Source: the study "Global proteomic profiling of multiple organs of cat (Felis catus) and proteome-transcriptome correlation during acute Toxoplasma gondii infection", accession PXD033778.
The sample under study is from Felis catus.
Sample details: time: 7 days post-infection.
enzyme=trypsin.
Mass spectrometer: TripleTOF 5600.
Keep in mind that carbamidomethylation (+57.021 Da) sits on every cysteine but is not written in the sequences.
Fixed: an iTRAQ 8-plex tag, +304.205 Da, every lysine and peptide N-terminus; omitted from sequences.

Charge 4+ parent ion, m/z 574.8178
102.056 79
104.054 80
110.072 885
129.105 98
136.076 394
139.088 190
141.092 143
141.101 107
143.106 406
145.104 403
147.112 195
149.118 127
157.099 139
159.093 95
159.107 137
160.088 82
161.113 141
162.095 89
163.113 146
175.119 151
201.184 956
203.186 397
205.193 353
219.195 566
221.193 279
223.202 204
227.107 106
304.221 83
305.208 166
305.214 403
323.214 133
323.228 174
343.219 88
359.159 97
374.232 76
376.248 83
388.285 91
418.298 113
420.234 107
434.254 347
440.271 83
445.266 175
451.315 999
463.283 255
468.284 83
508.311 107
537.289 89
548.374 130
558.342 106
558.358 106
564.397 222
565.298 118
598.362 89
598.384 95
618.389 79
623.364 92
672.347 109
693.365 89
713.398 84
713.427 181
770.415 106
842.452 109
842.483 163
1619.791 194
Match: EMQLHREDFEIIK
Assignment confidence: confident
Close rivals: -
Modified residues: only the fixed ones; Chemical formula: C88[13C]14H166N26[15N]2O29S; Monoisotopic mass: 2295.2507 Da; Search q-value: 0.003; From protein: non-specific serine/threonine protein kinase (CDC42BPB, A0ABI7X6C2); Precursor neutral mass: 2295.242 Da
Fragment annotation: y1 at 451.32, imm(H) at 110.07, whole tag at 305.21, b1 at 434.25, y2 at 564.40, b10 at 1619.79, b2 at 565.30, b8++ at 672.35, b3 at 693.37, imm(M) at 104.05, imm(E) at 102.06